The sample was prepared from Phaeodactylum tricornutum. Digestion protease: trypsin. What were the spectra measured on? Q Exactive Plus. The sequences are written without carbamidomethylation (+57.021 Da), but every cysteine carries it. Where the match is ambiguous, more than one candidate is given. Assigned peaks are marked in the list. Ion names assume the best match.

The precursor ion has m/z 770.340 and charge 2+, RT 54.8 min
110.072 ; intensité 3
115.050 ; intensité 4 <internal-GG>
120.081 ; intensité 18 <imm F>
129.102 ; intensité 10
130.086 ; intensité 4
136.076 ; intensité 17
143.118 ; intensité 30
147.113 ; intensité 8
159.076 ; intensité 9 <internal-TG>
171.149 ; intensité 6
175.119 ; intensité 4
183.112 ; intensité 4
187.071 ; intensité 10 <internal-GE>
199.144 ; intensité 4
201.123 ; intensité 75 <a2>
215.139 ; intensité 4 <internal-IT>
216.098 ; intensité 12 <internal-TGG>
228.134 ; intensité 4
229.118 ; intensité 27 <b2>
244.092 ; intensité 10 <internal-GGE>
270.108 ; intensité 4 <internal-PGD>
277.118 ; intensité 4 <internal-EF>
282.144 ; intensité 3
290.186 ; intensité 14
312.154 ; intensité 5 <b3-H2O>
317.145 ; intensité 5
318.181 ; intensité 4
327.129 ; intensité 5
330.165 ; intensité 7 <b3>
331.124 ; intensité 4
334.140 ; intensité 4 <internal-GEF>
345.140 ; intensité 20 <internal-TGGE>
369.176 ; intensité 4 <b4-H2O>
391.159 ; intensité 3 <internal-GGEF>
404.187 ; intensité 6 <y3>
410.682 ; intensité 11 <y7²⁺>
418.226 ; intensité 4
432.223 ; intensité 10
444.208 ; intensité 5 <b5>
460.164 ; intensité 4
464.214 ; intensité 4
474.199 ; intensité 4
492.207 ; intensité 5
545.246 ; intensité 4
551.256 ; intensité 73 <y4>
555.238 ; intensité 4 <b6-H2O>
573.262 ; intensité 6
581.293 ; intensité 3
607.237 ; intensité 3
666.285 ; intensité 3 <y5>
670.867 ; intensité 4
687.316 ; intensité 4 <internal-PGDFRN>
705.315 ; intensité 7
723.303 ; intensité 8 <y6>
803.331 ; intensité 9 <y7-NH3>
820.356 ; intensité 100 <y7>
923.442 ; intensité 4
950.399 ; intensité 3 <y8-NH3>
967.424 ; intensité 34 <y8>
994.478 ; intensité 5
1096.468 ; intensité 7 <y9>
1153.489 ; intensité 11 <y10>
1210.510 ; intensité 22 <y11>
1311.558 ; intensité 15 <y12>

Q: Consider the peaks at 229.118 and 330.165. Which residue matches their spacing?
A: The spacing comes out at 101.047. That corresponds to threonine (T), residue mass 101.048.

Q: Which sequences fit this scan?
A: DITGGEFPGDFRND (almost certain, 99%)

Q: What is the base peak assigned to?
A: That peak, m/z 820.356, is y7: the last 7 residues (PGDFRND), charge 1+.